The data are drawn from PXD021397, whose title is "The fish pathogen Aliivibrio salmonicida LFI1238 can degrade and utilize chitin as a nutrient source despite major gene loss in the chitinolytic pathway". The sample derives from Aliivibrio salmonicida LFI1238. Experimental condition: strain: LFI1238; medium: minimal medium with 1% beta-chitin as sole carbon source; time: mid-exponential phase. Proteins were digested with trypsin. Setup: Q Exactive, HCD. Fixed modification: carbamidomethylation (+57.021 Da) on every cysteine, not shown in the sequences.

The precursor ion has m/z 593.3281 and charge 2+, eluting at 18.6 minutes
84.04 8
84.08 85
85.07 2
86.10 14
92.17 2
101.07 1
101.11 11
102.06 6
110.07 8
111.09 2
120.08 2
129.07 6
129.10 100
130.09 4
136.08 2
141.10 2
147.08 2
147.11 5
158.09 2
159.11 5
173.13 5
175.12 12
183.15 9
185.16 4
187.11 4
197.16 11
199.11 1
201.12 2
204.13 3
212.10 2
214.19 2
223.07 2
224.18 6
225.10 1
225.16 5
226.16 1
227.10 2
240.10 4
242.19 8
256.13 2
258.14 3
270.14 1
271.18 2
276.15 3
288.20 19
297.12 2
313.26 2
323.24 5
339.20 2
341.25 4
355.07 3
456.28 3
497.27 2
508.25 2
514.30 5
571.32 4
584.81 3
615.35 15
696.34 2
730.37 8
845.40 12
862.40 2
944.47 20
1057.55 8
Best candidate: KLVDDTPELR
Reliability: 0.99
Modifications: none
Formula: C51H88N14O18
Monoisotopic mass: 1184.6401 Da
Intensity explained: 55%
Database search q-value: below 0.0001
From protein: Lipoprotein (VSAL_I2040, B6EHR3)
Residues: 373-382
Protein's organism: Aliivibrio salmonicida
Measured neutral mass: 1184.642 Da
Peak assignments: imm(E-H2O) (84.04); imm(K-NH3) (84.08); imm(L/I) (86.10); a1 (101.11); imm(E) (102.06); y1-NH3 (158.09); y1 (175.12); a2 (214.19); b2-H2O (224.18); b2-NH3 (225.16); b2 (242.19); y2-NH3 (271.18); y2 (288.20); a3 (313.26); b3-H2O (323.24); b3 (341.25); b4 (456.28); y4-NH3 (497.27); y4 (514.30); precursor-NH3²⁺ (584.81); y5 (615.35); y6 (730.37); y7 (845.40); y8 (944.47); y9 (1057.55)